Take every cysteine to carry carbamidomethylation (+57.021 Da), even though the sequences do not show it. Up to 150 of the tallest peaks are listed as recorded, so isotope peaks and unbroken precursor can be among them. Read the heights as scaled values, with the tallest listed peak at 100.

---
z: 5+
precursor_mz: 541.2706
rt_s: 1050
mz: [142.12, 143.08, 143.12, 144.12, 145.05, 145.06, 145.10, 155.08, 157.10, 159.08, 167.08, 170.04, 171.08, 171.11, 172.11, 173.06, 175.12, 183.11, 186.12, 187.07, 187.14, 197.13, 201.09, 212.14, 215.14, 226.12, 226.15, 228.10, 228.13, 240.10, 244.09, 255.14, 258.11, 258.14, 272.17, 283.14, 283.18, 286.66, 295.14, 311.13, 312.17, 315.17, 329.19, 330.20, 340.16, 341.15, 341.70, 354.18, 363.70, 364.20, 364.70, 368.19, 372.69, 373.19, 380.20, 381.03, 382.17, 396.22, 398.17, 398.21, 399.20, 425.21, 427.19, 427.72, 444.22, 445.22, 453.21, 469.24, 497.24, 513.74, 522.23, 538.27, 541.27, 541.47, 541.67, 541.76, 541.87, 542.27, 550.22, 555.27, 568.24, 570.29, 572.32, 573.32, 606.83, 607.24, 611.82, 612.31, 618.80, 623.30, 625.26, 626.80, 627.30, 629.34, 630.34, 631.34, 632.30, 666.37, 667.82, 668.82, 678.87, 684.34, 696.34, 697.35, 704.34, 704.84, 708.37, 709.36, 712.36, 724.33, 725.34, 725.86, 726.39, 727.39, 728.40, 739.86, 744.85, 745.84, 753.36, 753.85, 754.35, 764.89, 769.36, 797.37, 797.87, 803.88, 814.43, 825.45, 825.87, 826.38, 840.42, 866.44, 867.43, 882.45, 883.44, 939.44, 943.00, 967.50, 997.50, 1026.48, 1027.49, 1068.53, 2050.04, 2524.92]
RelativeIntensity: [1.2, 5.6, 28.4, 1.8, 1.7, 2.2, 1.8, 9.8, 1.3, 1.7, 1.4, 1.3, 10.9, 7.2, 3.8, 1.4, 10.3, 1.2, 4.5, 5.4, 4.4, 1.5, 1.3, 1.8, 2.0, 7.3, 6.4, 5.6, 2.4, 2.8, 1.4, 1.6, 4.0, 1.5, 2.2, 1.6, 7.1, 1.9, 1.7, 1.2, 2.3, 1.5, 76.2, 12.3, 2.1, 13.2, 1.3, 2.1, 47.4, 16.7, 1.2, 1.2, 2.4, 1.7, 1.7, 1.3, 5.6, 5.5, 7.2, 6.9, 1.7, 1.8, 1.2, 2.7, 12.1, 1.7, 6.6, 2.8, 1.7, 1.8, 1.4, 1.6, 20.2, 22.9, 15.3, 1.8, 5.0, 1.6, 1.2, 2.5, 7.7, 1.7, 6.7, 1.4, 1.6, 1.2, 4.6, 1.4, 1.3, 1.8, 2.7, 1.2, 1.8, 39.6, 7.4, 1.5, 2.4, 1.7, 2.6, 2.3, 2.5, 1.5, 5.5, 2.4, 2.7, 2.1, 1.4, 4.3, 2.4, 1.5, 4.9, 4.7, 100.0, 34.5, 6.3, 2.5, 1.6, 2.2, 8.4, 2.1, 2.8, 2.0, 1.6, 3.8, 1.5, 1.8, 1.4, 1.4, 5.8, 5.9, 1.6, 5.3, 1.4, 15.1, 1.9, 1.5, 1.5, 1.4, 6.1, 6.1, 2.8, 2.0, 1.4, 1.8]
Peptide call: DGVERCSCPLLPPRGPGAGPGVGGPSR (weak)
Measured neutral mass: 2701.317 Da
Fragment annotation: 726.39 y(8), 363.70 y(8) 2+, 629.34 y(7), 727.39 y(8) iso1, 541.47 precursor 5+ iso1, 541.27 precursor 5+, 364.20 y(8) 2+ iso1, 541.67 precursor 5+ iso2, 175.12 y(1), 630.34 y(7) iso1, 226.12 int PGA, 398.21 y(4)-H2O, 572.32 y(6), 728.40 y(8) iso2, 541.87 precursor 5+ iso3, 709.36 y(8)-NH3, 427.72 y(10) 2+, 145.06 a(2), 286.66 y(6) 2+, 283.14 int GPGA, 315.17 y(7) 2+, 631.34 y(7) iso2, 573.32 y(6) iso1, 708.37 y(16) 2+, 173.06 b(2), 368.19 int PGVGG, 364.70 y(8) 2+ iso2

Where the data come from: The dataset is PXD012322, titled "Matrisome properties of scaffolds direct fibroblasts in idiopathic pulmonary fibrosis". The origin of the sample is Homo sapiens. Recorded for this sample: clinical group: healthy. Enzyme used for proteolysis: trypsin. Instrument: Q Exactive; fragmentation: HCD.